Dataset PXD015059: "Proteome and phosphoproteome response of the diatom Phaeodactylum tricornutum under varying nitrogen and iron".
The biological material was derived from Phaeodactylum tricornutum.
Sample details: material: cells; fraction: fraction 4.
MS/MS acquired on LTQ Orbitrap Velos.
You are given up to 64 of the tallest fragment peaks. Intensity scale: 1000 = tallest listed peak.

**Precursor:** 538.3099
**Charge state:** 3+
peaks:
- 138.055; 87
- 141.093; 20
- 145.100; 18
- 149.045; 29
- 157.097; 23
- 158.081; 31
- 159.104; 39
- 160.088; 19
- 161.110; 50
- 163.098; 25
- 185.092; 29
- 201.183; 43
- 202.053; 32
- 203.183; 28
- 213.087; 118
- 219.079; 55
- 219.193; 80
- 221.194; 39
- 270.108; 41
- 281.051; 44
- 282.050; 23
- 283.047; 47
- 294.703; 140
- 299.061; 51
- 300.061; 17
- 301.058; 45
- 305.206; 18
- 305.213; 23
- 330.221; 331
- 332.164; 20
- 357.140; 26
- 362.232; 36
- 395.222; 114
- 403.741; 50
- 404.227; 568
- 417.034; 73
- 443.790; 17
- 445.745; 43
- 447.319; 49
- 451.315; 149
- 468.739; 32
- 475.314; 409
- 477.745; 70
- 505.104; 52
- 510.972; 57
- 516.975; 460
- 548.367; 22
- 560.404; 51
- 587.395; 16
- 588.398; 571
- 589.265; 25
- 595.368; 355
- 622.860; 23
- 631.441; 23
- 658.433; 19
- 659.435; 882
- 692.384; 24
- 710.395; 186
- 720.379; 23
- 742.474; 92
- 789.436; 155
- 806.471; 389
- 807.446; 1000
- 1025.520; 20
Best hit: [iTRAQ8plex]-GLIAM[Oxidation]PDGSK[iTRAQ8plex], almost certain
Formula: C56[13C]14H121N17[15N]2O21S
Error: -2.3 ppm
Cleavages seen: 8 of 9
Precursor neutral mass: 1611.908 Da
Order not fixed by the main ion series: G8-S9
Labelled peaks:
mz,ion
185.092,int(PD-CO)
213.087,int(PD)
219.079,int(AM[Oxidation])
270.108,int(PDG)
305.213,cleaved tag
332.164,int(IAM[Oxidation])
357.140,int(PDGS)
362.232,b_1
395.222,y_5-H2O 2+
404.227,y_5 2+
445.745,y_6-CH4SO 2+
447.319,a_2
451.315,y_1
468.739,y_6-H2O 2+
475.314,b_2
477.745,y_6 2+
516.975,p-CH4SO 3+
560.404,a_3
588.398,b_3
595.368,y_3
631.441,a_4
659.435,b_4
692.384,y_4-H2O
710.395,y_4
742.474,b_5-CH4SO
789.436,y_5-H2O
806.471,b_5
807.446,y_5
1025.520,y_7